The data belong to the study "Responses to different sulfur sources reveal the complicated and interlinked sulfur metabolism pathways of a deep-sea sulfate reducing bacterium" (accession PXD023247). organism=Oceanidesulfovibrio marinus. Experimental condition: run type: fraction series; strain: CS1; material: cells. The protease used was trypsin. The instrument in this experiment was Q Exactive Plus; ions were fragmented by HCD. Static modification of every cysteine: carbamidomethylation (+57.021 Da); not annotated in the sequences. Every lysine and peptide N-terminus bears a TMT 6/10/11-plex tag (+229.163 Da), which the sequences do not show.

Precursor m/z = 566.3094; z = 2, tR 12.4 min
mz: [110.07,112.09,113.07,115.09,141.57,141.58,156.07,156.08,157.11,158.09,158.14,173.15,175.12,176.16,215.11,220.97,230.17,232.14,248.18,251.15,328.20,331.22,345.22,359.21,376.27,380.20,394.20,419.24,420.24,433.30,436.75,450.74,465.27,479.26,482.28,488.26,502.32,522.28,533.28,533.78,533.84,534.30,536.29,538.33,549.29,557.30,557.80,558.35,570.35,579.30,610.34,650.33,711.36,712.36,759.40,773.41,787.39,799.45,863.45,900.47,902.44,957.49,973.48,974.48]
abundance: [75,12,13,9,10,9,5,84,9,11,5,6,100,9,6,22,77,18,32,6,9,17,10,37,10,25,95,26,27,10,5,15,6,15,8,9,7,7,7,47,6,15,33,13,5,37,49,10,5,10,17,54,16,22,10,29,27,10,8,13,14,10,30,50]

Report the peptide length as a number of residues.
8 residues long.

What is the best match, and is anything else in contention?
EYGAHLGR [near certain, 99%]

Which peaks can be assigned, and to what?
110.07: immonium H
112.09: immonium R-NH3
157.11: y1-H2O
158.09: y1-NH3
175.12: y1
215.11: y2-NH3
230.17: cleaved tag
232.14: y2
251.15: internal HL
328.20: y3-NH3
331.22: a1
345.22: y3
359.21: b1
394.20: b5 2+
450.74: b6 2+
479.26: b7 2+
482.28: y4
522.28: b2
536.29: y5-NH3
557.30: precursor-H2O 2+
557.80: precursor-NH3 2+
579.30: b3
610.34: y6
650.33: b4
759.40: a5
773.41: y7
787.39: b5
900.47: b6
957.49: b7

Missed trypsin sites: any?
None.

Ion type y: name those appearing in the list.
y1, y2, y3, y4, y6 and y7.

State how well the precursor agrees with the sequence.
The calculated m/z equals 566.3090; accordingly, the error equals +0.6 ppm.